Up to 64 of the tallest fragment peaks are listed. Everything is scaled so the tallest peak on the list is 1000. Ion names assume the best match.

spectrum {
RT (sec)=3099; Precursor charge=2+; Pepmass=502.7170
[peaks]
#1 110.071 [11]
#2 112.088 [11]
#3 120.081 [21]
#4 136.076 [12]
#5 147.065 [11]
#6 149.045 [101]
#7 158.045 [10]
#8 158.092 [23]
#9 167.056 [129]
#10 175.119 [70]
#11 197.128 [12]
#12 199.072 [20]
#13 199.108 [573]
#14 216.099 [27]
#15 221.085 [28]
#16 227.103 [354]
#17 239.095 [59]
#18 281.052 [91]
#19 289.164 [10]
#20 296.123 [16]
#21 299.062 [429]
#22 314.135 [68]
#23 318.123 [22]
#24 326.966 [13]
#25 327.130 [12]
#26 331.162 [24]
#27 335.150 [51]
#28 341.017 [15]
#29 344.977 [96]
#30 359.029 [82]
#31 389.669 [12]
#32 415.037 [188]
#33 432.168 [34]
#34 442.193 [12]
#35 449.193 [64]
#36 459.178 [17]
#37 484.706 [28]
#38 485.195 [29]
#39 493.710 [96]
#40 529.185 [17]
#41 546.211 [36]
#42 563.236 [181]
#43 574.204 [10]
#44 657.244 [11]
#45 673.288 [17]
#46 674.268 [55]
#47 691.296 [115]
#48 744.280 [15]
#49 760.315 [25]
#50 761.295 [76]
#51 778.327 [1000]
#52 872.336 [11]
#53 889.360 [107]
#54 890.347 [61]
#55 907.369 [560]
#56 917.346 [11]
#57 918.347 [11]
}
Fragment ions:
175.119 → y_1 +R
335.150 → y_2 +C(cam)
449.193 → y_3 +N
563.236 → y_4 +N
691.296 → y_5 +Q
778.327 → y_6 +S
389.669 → y_6^2
907.369 → y_7 +E
227.103 → b_2 +PE
314.135 → b_3 +S
442.193 → b_4 +Q
158.092 → y_1-NH3
318.123 → y_2-NH3
432.168 → y_3-NH3
546.211 → y_4-NH3
674.268 → y_5-NH3
760.315 → y_6-H2O
761.295 → y_6-NH3
889.360 → y_7-H2O
890.347 → y_7-NH3
296.123 → b_3-H2O
199.108 → a_2
493.710 → prec-H2O^2
216.099 → int(SQ)
112.088 → imm R-NH3
Possible sequences:
  PESQNNC(cam)R, probability 99%
Elemental formula: C37H61N15O16S
Precursor mass error: +5.3 ppm
Neutral mass: 1003.419 Da
Peptide ends: one end was not made by the enzyme

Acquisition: Sample: Homo sapiens. The proteins were cleaved with trypsin. Instrument used: Q Exactive. Fragmentation used: HCD.